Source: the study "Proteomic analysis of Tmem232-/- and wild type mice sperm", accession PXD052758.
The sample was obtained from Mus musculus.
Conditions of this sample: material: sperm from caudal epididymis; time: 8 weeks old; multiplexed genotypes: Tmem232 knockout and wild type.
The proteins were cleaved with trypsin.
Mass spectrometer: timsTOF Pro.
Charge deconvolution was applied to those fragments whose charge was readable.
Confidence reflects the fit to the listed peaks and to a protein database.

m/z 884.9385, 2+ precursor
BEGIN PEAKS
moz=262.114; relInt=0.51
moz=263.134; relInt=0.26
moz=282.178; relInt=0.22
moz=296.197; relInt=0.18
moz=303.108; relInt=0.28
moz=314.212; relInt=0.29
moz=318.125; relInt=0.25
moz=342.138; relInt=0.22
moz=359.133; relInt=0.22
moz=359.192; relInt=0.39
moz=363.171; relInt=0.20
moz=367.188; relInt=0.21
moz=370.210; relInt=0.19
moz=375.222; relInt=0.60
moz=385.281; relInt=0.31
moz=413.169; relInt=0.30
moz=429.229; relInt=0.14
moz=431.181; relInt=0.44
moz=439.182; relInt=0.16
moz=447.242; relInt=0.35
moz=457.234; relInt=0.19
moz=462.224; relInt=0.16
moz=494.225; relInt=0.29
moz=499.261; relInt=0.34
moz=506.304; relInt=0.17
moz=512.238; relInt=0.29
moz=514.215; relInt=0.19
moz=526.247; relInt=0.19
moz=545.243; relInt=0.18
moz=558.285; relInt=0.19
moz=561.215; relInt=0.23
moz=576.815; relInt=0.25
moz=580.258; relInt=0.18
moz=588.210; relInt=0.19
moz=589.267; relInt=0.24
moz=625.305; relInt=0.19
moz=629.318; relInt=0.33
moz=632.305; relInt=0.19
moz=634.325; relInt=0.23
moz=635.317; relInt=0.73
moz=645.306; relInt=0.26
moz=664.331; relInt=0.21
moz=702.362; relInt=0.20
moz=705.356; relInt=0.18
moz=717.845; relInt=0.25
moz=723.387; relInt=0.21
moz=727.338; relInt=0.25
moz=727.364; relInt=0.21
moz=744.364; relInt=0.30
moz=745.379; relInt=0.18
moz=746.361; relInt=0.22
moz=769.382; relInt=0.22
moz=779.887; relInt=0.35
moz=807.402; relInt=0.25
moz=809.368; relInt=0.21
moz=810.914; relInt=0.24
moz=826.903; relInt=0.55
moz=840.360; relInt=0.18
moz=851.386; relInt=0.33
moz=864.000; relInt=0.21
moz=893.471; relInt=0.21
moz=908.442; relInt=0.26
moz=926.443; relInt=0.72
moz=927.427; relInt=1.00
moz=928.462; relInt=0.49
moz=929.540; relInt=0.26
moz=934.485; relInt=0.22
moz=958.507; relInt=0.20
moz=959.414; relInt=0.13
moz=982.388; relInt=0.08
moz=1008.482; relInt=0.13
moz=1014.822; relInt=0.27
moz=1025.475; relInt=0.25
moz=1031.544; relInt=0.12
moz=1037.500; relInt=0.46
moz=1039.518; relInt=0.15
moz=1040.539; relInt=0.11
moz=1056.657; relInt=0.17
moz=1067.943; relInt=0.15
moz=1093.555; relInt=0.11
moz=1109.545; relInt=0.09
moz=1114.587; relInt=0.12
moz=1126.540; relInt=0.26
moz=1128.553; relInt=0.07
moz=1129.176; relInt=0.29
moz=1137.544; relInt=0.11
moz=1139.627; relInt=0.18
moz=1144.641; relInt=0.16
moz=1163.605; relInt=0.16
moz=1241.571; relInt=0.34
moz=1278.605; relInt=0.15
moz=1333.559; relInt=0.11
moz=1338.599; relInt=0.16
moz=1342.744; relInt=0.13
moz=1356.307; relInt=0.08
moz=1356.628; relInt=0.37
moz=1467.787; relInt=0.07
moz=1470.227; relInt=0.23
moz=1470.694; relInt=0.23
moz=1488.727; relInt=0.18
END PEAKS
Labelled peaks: y3 +VEK (375.22), y5 +C(cam)V (634.33), y7 +YE (926.44), y9 +TV (1126.54), y10 +D (1241.57), b7 (744.36), y8-NH3 (1008.48), y11-H2O (1338.60), y14-NH3^2 (826.90), b3-H2O (282.18)
Suggested sequence: VSLLDDTVYEC(cam)VVEK, 90%
Monoisotopic mass: 1767.8601 Da | Mass error: +1.3 ppm | Intensity explained: 14% | Cleavages seen: 6 of 14 | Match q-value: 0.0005 | Protein match: Protein 4.1 (Epb41, P48193) | Measured neutral mass: 1767.862 Da | Order not shown by the fragments: V1-D5, Y9-E10, C11-V12, V13-K15